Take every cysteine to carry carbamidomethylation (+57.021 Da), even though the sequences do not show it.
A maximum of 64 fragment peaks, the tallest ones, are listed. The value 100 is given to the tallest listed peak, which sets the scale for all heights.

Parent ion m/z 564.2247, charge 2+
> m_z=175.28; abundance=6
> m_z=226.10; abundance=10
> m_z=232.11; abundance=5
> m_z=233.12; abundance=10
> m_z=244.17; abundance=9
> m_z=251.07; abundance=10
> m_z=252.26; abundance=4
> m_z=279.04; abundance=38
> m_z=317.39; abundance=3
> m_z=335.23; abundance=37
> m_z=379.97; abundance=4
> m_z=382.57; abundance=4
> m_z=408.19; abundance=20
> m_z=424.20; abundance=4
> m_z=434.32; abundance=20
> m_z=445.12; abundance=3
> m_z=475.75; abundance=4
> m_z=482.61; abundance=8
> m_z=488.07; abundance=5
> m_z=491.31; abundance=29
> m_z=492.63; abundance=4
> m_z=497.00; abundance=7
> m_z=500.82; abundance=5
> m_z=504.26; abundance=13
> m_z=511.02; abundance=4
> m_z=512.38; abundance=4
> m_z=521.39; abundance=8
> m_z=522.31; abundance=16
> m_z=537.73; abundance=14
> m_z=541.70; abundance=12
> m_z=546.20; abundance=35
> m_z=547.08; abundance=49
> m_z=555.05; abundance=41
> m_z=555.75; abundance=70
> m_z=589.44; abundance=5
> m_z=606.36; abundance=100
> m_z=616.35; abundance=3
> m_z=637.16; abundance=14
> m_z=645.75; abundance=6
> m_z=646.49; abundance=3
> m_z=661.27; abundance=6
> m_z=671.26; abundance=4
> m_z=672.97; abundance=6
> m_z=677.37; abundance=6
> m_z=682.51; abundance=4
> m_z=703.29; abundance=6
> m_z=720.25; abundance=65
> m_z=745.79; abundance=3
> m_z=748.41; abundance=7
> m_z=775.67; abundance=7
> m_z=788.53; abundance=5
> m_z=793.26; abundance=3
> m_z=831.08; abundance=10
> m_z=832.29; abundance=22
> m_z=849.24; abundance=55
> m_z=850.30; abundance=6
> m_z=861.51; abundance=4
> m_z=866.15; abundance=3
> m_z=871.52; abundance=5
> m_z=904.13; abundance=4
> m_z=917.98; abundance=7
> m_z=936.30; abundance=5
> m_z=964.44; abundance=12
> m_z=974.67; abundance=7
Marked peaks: 175.28 y1, 251.07 a2, 279.04 b2, 335.23 y2, 408.19 b3, 434.32 y3, 482.61 y8 2+, 491.31 y4, 504.26 b4-H2O, 522.31 b4, 555.05 p-H2O 2+, 606.36 y5, 637.16 b5, 703.29 y6-NH3, 720.25 y6, 793.26 b7, 832.29 y7-NH3, 849.24 y7, 850.30 y7 isotope, 936.30 b8-NH3, 964.44 y8
Candidate: YDENDGVCR
Chance of being right: 99%
Modifications: only the fixed ones; Calculated monoisotopic mass: 1126.4349 Da; Backbone bonds with an ion: 8 of 8; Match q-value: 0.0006; Source protein: Spider silk-constituting element SpiCE-NMa2A4 (SpiCE-NMa2A4, A0A8X6UKR5); Location: 239-247; Residues whose order the peaks leave open: none

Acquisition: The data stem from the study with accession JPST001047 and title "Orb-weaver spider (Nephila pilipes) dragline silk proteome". The sample is from Nephila pilipes. Experimental condition: material: dragline silk. Proteins were cut into peptides with trypsin. Instrument for these spectra: LTQ Orbitrap. MS2 resolution: low (0.5 m/z tolerance).